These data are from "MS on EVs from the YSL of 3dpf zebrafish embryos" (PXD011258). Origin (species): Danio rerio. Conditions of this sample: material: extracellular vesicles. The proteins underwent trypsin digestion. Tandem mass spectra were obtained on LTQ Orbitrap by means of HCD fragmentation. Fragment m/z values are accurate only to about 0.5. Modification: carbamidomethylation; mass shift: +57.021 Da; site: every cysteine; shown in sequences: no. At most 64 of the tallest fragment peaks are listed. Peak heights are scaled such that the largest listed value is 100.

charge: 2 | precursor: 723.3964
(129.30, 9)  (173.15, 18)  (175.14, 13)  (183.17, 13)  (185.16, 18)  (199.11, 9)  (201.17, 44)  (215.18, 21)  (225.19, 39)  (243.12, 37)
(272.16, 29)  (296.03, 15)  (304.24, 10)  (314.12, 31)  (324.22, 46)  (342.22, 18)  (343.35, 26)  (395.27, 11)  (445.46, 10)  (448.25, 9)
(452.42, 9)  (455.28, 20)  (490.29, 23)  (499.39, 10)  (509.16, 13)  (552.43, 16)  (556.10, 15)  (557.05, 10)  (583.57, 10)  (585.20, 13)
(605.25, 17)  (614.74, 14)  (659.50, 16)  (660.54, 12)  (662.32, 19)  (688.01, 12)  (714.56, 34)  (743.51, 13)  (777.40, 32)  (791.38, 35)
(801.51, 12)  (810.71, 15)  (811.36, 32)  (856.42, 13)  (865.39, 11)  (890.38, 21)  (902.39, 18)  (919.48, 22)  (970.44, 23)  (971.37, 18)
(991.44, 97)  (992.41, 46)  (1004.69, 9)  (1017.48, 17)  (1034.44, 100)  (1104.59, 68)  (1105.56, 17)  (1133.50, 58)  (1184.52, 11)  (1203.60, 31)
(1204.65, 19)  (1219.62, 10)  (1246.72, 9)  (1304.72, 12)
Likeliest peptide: (+42.01)-VTVITLDTKEER 0.80
Measured neutral mass: 1444.778 Da
Labelled peaks: 175.14 is y1; 304.24 is y2; 662.32 is y5; 777.40 is y6; 890.38 is y7; 991.44 is y8; 1104.59 is y9; 1203.60 is y10; 1304.72 is y11; 243.12 is b2; 342.22 is b3; 455.28 is b4; 225.19 is b2-18; 324.22 is b3-18; 215.18 is a2; 314.12 is a3; 714.56 is precursor-18^2; 992.41 is y8 isotope; 1105.56 is y9 isotope; 1204.65 is y10 isotope